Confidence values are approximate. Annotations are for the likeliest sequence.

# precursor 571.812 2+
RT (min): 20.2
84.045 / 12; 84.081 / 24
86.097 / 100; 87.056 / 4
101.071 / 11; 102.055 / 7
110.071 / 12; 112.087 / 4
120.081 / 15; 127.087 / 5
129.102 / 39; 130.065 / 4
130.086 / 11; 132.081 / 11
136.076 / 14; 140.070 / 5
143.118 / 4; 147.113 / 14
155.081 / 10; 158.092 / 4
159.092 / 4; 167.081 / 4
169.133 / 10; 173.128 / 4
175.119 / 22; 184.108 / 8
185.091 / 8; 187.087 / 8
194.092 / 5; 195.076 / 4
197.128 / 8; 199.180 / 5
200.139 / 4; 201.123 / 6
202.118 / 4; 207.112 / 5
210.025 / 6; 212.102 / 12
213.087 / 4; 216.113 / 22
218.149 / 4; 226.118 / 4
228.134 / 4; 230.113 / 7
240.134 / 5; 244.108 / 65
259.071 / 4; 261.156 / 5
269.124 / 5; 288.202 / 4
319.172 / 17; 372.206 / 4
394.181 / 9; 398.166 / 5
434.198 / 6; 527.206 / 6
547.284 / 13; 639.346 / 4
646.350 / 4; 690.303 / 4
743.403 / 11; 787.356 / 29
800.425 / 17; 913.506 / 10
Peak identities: y1 at 175.119, y3 at 319.172, y4 at 434.198, y5 at 547.284, y6 at 646.350, y7 at 743.403, y7²⁺ at 372.206, y8 at 800.425, y9 at 913.506, b2 at 230.113, y1-NH3 at 158.092, b2-H2O at 212.102, b2-NH3 at 213.087, a1 at 101.071, a2 at 202.118, Q-NH3 immonium at 84.045, L/I immonium at 86.097, R-NH3 immonium at 112.087
Best candidate: QTLGPVLDSGR
Match confidence: 99%
PTMs: none
Calculated mass: 1141.6091 Da
Matched intensity: 37%
Protein: Oxysterol-binding protein-related protein 3 (OSBPL3, Q9H4L5)
Protein positions: 496-506
Protein's organism: Homo sapiens

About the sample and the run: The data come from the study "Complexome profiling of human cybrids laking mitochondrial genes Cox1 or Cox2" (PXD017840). The analysed material came from Homo sapiens. Experimental condition: run type: fraction series; strain: 143B osteosarcoma-derived cybrid; genotype: lacking mitochondrial MT-CO1 (Cox1); extract: blue-native gel slice, in-gel tryptic digest; fraction: 36. Cleaved with trypsin. Acquisition: HCD on Q Exactive.